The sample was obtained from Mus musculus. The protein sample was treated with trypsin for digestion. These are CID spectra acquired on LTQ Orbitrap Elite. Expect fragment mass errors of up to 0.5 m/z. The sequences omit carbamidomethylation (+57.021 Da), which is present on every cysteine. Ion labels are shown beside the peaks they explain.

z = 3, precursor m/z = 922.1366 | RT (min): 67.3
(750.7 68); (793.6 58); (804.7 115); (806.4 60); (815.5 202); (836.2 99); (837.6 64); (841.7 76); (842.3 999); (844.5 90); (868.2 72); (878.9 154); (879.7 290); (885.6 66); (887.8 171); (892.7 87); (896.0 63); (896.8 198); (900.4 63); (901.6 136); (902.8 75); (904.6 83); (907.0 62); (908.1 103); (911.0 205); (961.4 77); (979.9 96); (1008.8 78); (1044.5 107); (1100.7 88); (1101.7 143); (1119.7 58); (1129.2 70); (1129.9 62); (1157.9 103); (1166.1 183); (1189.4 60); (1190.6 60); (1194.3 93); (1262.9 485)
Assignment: none found
Measured neutral mass: 2763.388 Da